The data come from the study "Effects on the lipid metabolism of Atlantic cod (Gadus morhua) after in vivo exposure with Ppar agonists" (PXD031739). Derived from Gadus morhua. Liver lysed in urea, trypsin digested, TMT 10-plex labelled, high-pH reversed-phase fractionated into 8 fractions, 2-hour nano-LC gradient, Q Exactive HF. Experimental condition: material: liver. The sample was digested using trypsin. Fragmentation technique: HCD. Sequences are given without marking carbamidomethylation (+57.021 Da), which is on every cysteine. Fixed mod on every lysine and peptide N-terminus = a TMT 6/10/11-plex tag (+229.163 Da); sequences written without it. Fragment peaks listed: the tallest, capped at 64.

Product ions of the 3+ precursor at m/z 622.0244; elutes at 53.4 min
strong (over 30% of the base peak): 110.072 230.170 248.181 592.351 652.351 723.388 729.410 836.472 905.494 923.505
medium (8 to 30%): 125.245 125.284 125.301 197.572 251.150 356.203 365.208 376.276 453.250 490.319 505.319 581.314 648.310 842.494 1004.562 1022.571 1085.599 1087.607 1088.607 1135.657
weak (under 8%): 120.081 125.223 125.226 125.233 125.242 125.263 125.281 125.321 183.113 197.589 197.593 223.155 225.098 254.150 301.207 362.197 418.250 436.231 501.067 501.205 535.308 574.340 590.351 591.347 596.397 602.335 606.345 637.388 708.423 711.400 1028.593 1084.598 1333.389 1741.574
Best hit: STYAALSVLHSEK (99%)
Modified residues: only the fixed ones
Calculated monoisotopic mass: 1863.0508 Da
Precursor mass error: +0.3 ppm
Explained intensity: 69%
Bonds covered: 11 of 12
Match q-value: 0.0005
From protein: Hemoglobin subunit beta-1 (hbb1, P84610)
Residues: 84-96
Order taken from the database: S1-T2
Fragment matches:
- y3, 592.351
- b5, 723.388
- immonium H, 110.072
- y4, 729.410
- tag ion, 230.170
- b4, 652.351
- b7-H2O, 905.494
- b7, 923.505
- b6, 836.472
- y1, 376.276
- y4++, 365.208
- y2, 505.319
- b8-H2O, 1004.562
- y5, 842.494
- y4-H2O++, 356.203
- b3, 581.314
- b9, 1135.657
- b8, 1022.571
- internal LH, 251.150
- y4-H2O, 711.400
- y7, 1028.593
- y3-H2O, 574.340
- internal HS, 225.098
- b2, 418.250
- internal LH-CO, 223.155